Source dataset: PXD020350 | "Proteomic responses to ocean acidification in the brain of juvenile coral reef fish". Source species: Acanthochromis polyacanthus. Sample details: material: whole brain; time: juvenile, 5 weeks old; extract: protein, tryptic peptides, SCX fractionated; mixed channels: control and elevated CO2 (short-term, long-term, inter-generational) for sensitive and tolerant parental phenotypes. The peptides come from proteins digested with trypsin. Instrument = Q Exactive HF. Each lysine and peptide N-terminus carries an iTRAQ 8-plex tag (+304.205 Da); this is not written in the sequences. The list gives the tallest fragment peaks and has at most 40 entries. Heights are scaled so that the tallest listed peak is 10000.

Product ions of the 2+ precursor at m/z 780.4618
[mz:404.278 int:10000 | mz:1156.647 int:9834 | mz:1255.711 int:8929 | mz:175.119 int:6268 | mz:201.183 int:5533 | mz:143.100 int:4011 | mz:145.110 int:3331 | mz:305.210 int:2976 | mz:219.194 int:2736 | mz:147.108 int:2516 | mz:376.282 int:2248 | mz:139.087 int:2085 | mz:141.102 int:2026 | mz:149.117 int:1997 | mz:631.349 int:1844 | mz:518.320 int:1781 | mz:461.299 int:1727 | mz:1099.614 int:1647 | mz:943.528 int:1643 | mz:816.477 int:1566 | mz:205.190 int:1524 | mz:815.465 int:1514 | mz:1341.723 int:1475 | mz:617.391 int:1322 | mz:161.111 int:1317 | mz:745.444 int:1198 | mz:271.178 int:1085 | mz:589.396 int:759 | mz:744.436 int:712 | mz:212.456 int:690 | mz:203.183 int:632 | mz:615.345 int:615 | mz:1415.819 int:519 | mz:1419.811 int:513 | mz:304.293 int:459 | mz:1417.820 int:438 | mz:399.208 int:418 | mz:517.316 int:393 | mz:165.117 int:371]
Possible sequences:
  VGGVQALGGTGALR, probability 99%
Bond coverage: 9 of 13
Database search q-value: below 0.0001
Protein's organism: Acanthochromis polyacanthus
Order not shown by the fragments: T10-L13
Labelled peaks: 175.119 = y1, 517.316 = y5, 631.349 = y7, 744.436 = y8, 815.465 = y9, 943.528 = y10, 1099.614 = y12, 1156.647 = y13, 404.278 = b1, 461.299 = b2, 518.320 = b3, 617.391 = b4, 745.444 = b5, 816.477 = b6, 271.178 = y2-NH3, 1255.711 = b12-NH3, 376.282 = a1, 589.396 = a4, 305.210 = cleaved tag